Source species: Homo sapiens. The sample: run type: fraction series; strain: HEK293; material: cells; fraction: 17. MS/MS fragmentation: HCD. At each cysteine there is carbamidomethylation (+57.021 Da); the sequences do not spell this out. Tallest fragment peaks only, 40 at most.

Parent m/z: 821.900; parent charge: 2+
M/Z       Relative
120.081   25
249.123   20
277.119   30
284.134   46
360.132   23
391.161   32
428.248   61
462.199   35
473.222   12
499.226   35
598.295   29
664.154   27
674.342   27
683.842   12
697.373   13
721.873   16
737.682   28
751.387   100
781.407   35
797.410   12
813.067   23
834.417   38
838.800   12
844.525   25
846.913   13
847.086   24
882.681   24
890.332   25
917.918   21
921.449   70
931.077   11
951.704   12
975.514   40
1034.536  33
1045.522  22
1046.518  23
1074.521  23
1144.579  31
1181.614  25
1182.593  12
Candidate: FENAFLSHVVSQHQ
Estimated confidence: 99%
Mods: none | Chemical formula: C74H107N21O22 | Cleavages seen: 10 of 13 | Protein: ATP synthase F(1) complex subunit alpha, mitochondrial (ATP5F1A, P25705) | Position in protein: 507-520 | Taxon: Homo sapiens | Precursor neutral mass: 1641.785 Da
Peaks accounted for:
120.081: Imm-F
249.123: a2
277.119: b2
284.134: y2
391.161: b3
462.199: b4
499.226: y4
598.295: y5
683.842: y12^2
697.373: y6
834.417: y7
921.449: y8
1034.536: y9
1045.522: b9
1046.518: b9 13C
1144.579: b10
1181.614: y10